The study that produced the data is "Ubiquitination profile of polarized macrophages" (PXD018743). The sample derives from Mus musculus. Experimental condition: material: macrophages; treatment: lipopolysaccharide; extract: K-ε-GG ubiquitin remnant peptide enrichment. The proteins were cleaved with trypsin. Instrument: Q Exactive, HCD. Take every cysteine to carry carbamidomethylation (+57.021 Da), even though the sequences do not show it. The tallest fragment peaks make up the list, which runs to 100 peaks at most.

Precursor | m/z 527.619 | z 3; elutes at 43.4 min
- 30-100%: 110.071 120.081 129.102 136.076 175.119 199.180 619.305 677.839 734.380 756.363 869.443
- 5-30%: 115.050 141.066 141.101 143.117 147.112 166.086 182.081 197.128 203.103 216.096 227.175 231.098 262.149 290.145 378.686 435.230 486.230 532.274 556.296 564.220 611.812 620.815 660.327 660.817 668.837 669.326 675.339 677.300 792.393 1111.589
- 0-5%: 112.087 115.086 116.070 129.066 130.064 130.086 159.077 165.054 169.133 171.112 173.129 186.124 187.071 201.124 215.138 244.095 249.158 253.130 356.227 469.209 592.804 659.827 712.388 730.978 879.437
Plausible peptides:
  LLNEK(+114.04)IHSLEDR, 99%
Modified residues: a diglycine remnant of ubiquitin on K5; Elemental formula: C67H113N21O23; Calculated monoisotopic mass: 1579.8318 Da; Intensity explained: 64%; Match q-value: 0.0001; Order not shown by the fragments: L9-E10
Matched peaks: 110.07 immonium H, 112.09 immonium R-NH3, 173.13 internal-SL-CO, 175.12 y1, 199.18 a2, 201.12 internal-SL, 216.10 internal-NE-CO, 227.18 b2, 244.10 internal-NE, 290.15 y2, 356.23 internal-K(+114.04)I, 378.69 y6++, 435.23 y7++, 486.23 internal-NEK(+114.04), 532.27 y4, 556.30 y8++, 611.81 y9-H2O++, 619.31 y5, 620.82 y9++, 668.84 y10-H2O++, 669.33 y10-NH3++, 677.84 y10++, 712.39 b5, 734.38 y11++, 756.36 y6, 869.44 y7, 1111.59 y8